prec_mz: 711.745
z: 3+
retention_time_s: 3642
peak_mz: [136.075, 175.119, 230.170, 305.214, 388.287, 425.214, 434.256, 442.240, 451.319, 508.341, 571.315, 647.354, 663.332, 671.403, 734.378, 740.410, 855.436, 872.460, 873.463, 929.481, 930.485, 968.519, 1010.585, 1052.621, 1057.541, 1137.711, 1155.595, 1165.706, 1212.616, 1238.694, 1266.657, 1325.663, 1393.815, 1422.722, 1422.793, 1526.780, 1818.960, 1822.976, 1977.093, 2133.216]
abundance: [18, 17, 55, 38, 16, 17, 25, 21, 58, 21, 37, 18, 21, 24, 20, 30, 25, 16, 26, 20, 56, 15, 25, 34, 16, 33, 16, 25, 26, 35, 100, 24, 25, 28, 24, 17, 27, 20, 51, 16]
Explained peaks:
- y1 +K[TMTpro], 451.319
- y4 +SSD, 740.410
- y5 +D, 855.436
- y6 +I, 968.519
- b4, 1052.621
- b5 +I, 1165.706
- b7 +ID, 1393.815
- a5, 1137.711
- precursor, 2133.216
- whole tag, 305.214
Sequence: [TMTpro]-K[TMTpro]EEGIIDSSDK[TMTpro]
P(correct): 98%
Runners-up: n/a
Molecular formula: C74[13C]21H160N16[15N]6O31; Theoretical neutral mass: 2132.2146 Da; Backbone bonds with an ion: 5 of 10; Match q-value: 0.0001; Protein: Eukaryotic translation initiation factor 5 (Eif5, P59325); Position in protein: 249-259; Taxon: Mus musculus; Measured neutral mass: 2132.213 Da; Order not shown by the fragments: K1-G4, S8-D10

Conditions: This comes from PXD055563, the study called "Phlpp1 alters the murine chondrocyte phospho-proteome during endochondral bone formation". Source species: Mus musculus. The sample: material: chondrocytes; extract: total protein (unenriched); fraction: 11. Proteins were subjected to digestion with trypsin. Tandem mass spectra were obtained on Orbitrap Fusion Lumos.